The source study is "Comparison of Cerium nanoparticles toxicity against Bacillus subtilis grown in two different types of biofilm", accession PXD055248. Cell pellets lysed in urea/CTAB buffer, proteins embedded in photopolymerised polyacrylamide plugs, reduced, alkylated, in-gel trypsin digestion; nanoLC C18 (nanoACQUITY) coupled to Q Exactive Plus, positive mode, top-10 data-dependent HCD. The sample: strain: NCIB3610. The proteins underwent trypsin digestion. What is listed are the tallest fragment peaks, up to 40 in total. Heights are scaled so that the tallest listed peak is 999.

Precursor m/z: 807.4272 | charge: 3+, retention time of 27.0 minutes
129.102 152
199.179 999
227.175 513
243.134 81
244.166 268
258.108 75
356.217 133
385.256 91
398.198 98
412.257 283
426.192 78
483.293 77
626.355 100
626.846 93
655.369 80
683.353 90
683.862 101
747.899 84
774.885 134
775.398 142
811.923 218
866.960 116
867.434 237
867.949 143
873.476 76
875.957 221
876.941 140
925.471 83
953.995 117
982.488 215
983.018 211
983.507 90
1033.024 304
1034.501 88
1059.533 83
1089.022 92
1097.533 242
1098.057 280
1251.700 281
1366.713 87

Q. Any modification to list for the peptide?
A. Modifications to report: none.

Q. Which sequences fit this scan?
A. LIETGGVQEQNPEELKTAAPAPK
Assignment confidence: very strong, 99%

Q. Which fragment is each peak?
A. a2 = 199.179; b2 = 227.175; y20^2 = 1033.024; y4 = 412.257; y12 = 1251.700; y2 = 244.166; y21^2 = 1097.533; y16-NH3^2 = 867.434; y16^2 = 875.957; y15^2 = 811.923; y19^2 = 982.488; y1-H2O = 129.102; b3 = 356.217; y18^2 = 953.995; y16-H2O^2 = 866.960; y12^2 = 626.355; y21-NH3^2 = 1089.022; y17^2 = 925.471; int IE = 243.134; y7 = 655.369; y5 = 483.293; int QE = 258.108

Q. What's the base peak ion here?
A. m/z 199.179 is a2: the first 2 residues (LI), charge 1+, minus CO.